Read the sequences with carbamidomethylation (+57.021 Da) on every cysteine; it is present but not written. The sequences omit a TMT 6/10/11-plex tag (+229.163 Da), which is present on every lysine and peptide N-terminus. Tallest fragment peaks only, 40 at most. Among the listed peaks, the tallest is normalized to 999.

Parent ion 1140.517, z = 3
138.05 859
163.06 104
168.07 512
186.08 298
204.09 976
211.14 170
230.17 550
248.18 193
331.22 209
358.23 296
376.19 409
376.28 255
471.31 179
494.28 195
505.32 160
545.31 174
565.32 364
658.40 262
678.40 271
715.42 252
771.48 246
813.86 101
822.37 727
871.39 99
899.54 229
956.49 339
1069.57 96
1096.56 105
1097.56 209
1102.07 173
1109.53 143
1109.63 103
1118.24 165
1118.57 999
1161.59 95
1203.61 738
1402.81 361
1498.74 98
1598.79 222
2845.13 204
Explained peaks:
138.05,HexNAc fragment oxonium
168.07,HexNAc-2H2O oxonium
186.08,HexNAc-H2O oxonium
204.09,HexNAc oxonium
230.17,tag ion
331.22,b1+
376.19,y3+
494.28,b2+
565.32,b3+
678.40,b4+
956.49,b6+
1069.57,b7+
1102.07,Y0++
1203.61,Y1++
Shortlist:
* TYAIYDLLDTAMIN(+1216.42)NSR - fairly high
Chemical formula: C140[13C]4H232N25[15N]O66S
Calculated mass: 3418.5422 Da
Share of listed intensity explained: 49%
Backbone bonds with an ion: 7 of 16
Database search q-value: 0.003
Protein's organism: Homo sapiens
Neutral mass: 3418.529 Da
Order taken from the database: Y5-D6, L8-N14, N15-R17

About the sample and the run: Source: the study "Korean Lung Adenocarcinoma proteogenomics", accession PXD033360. Sample species: Homo sapiens. Recorded for this sample: material: lung tissue; clinical group: never-smoker lung adenocarcinoma without EGFR or ALK alteration; extract: tryptic peptides, high-pH reversed-phase fraction, global proteome; fraction: 6. Digested with trypsin. Instrument: Q Exactive; fragmentation: HCD.